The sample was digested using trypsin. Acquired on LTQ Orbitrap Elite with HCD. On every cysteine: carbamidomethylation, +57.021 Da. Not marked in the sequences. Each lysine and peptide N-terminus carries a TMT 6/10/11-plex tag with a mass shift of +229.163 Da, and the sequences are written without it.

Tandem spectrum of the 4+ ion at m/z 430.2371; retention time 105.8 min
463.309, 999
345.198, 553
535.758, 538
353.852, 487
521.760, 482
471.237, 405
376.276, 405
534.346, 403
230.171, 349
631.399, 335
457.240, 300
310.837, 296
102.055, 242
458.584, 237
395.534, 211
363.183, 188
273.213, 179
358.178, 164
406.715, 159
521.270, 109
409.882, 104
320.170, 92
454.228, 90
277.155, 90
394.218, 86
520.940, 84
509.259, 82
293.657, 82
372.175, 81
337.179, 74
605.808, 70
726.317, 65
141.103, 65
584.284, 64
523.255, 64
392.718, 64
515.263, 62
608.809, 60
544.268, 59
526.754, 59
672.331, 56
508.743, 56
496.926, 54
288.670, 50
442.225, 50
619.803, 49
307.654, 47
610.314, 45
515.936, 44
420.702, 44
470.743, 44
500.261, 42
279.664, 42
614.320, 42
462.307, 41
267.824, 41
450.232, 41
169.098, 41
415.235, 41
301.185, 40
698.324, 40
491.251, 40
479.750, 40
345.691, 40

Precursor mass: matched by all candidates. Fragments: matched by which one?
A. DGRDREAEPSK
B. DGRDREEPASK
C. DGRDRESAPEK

The answer is DGRDREEPASK, option B. Compare the matched b and y ions: 11 for A, 14 for B and 10 for C.

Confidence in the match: 99%
Peaks accounted for: 376.276 y1 +K, 463.309 y2 +S, 534.346 y3 +A, 631.399 y4 +P, 458.584 y10^3+, 345.198 b1 +D, 279.664 b3^2+ +GR, 337.179 b4^2+ +D, 277.155 b5^3+ +R, 479.750 b6^2+ +E, 320.170 b6^3+, 544.268 b7^2+ +E, 363.183 b7^3+, 395.534 b8^3+ +P, 406.715 b5-NH3^2+, 470.743 b6-H2O^2+, 471.237 b6-NH3^2+, 535.758 b7-NH3^2+, 584.284 b8-NH3^2+, 619.803 b9-NH3^2+, 141.103 internal PA-CO, 169.098 internal PA, 102.055 imm E, 230.171 intact tag